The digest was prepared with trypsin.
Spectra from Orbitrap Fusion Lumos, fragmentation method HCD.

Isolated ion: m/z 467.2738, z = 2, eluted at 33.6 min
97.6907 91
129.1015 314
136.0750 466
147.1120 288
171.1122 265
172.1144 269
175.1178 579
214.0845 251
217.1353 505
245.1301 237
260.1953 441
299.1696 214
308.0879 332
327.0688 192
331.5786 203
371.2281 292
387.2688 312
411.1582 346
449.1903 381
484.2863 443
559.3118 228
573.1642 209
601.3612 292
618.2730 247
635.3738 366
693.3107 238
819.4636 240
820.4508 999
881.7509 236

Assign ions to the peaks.
y1 +K 147.1120 | y2 +I 260.1953 | y5 +FVE 635.3738 | y7 +GQ 820.4508 | b2 +IG 171.1122 | b3 +Q 299.1696 | y1-18 129.1015 | y3-18 371.2281

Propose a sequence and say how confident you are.
IGQFVEIK [almost certain, 98%]

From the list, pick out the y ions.
y1, y2, y5 and y7.

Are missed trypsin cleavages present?
It has none.

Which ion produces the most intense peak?
The peak at m/z 820.4508 belongs to y7, i.e. the last 7 residues (GQFVEIK), charge 1+.